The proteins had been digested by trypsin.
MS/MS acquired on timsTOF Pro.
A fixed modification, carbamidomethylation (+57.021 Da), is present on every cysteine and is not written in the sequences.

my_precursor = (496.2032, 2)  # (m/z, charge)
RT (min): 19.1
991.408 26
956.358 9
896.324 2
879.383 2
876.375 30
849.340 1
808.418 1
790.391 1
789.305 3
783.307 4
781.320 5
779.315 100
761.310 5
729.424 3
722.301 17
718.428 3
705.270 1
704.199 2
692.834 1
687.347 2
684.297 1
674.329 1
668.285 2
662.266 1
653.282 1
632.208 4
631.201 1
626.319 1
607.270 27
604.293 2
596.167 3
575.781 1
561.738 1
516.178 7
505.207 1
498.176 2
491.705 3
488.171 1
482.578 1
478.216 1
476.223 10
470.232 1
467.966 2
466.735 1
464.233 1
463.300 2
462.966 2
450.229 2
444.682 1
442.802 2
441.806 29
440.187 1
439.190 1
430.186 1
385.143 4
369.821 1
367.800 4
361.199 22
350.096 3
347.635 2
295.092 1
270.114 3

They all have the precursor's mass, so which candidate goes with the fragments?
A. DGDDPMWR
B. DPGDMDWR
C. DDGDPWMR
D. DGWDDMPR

The answer is B, DPGDMDWR. Series b and y, matched ions: 3 for A, 9 for B, 1 for C and 1 for D.

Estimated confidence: very strong, 99%
Fragment annotation: [(361.199, "y2"), (476.223, "y3"), (607.270, "y4"), (722.301, "y5"), (779.315, "y6"), (876.375, "y7"), (385.143, "b4"), (516.178, "b5"), (631.201, "b6"), (705.270, "y5-NH3"), (761.310, "y6-H2O")]